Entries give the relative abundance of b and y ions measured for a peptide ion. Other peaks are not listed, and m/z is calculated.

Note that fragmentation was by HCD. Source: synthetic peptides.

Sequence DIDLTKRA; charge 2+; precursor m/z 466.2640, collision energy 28
229.118 38 b2
246.156 6 y2
294.695 9 y5 2+
344.145 39 b3
352.208 75 y6 2+
374.251 13 y3
408.751 47 y7 2+
421.740 9 b7 2+
475.299 50 y4
558.277 2 b5
588.383 31 y5
703.410 100 y6

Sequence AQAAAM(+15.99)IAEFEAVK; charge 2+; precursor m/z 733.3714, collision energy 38
147.113 26 y1
200.103 100 b2
246.181 14 y2
271.140 61 b3
317.218 17 y3
342.177 9 b4
397.208 3 y7 2+
413.214 4 b5
446.261 14 y4
527.268 1 y9 2+
560.250 3 b6
593.329 19 y5
673.334 3 b7
722.372 10 y6
744.371 5 b8
793.409 23 y7
906.493 11 y8
1053.529 3 y9
1124.566 3 y10
1195.603 2 y11

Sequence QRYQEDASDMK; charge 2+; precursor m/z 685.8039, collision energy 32
147.113 34 y1
278.153 73 y2
285.167 6 b2
393.180 8 y3
410.683 6 b6 2+
446.201 3 b7 2+
480.212 7 y4
547.231 3 b9 2+
551.249 17 y5
576.289 3 b4
666.276 3 y6
705.331 9 b5
795.319 2 y7
820.358 38 b6
891.396 11 b7
978.428 6 b8
1086.441 3 y9
1093.454 100 b9
1224.495 17 b10

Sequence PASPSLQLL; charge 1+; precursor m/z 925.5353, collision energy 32
132.102 11 y1
169.097 23 b2
245.186 6 y2
256.129 83 b3
353.182 14 b4
373.245 17 y3
440.214 50 b5
486.329 6 y4
553.298 59 b6
670.413 93 y6
681.357 100 b7
757.445 26 y7
794.441 55 b8

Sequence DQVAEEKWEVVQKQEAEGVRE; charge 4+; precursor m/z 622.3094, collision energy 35
148.060 15 y1
244.093 100 b2
304.162 5 y2
343.161 14 b3
403.230 2 y3
414.198 2 b4
459.220 2 y8 2+
460.251 19 y4
523.267 13 y9 2+
587.297 6 y10 2+
589.294 13 y5
605.651 3 y15 3+
636.831 11 y11 2+
648.666 3 y16 3+
660.331 21 y6
686.365 12 y12 2+
691.680 3 y17 3+
715.359 16 y18 3+
748.382 10 y19 3+
750.886 8 y13 2+
785.399 2 b13 2+
789.374 21 y7
843.926 11 y14 2+
907.973 4 y15 2+
917.432 19 y8
972.495 5 y16 2+
1037.016 2 y17 2+
1045.527 9 y9
1072.535 1 y18 2+
1173.586 3 y10

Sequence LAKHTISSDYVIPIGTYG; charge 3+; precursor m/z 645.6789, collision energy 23
185.128 2 b2
239.103 90 y2
332.711 1 b6 2+
340.150 6 y3
376.227 2 b7 2+
397.172 6 y4
477.256 8 b9 2+
558.788 19 b10 2+
607.309 31 y6
608.322 65 b11 2+
664.864 100 b12 2+
713.390 22 b13 2+
720.393 4 y7
751.446 1 b7
769.932 21 b14 2+
798.443 26 b15 2+
848.967 69 b16 2+
953.505 3 b9
1116.568 5 b10
1215.637 12 b11
1328.721 36 b12

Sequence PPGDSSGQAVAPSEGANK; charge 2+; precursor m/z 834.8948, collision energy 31
147.113 11 y1
261.156 32 y2
332.193 11 y3
367.161 37 b4
389.214 37 y4
454.193 5 b5
518.257 11 y5
605.289 5 y6
702.342 100 y7
726.305 16 b8
773.379 63 y8
786.368 58 y17 2+
797.342 26 b9
872.447 16 y9
896.411 63 b10
943.484 16 y10
967.448 89 b11
1128.564 5 y12
1280.575 11 b14
1302.628 11 y14
1408.634 11 b16

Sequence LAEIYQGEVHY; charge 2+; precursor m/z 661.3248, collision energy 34
182.081 1 y1
185.128 100 b2
314.171 94 b3
319.140 96 y2
418.208 20 y3
427.255 5 b4
448.201 3 y7 2+
547.251 3 y4
604.273 32 y5
732.331 11 y6
895.394 36 y7
1008.479 10 y8
1137.521 8 y9
1208.558 5 y10

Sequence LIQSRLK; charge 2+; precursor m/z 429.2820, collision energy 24
147.113 5 y1
227.175 21 b2
316.198 15 y5 2+
372.740 21 y6 2+
503.330 18 y4
631.389 100 y5
711.451 5 b6
744.473 10 y6

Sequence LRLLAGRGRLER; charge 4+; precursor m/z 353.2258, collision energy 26
175.119 24 y1
192.142 2 b3 2+
209.126 2 y3 2+
248.684 2 b4 2+
262.828 1 y6 3+
270.192 29 b2
281.835 4 y7 3+
284.202 2 b5 2+
304.162 5 y2
305.514 7 y8 3+
315.688 15 y5 2+
331.886 16 b9 3+
343.209 14 y9 3+
380.904 100 y10 3+
383.277 49 b3
390.764 3 b7 2+
412.595 13 b11 3+
417.246 8 y3
419.275 11 b8 2+
422.249 4 y7 2+
432.937 1 y11 3+
457.768 5 y8 2+
496.361 19 b4
514.310 3 y9 2+
570.852 3 y10 2+

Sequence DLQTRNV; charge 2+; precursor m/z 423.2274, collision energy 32
118.086 3 y1
229.118 13 b2
232.129 2 y2
388.230 7 y3
489.278 59 y4
614.326 4 b5
617.337 100 y5
728.369 4 b6

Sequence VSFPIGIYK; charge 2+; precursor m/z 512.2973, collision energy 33
147.113 15 y1
187.108 16 b2
310.176 15 y2
334.176 1 b3
345.713 29 y6 2+
419.247 9 y7 2+
423.260 4 y3
431.229 2 b4
480.282 27 y4
544.313 8 b5
593.366 15 y5
690.419 100 y6
837.487 30 y7
924.519 31 y8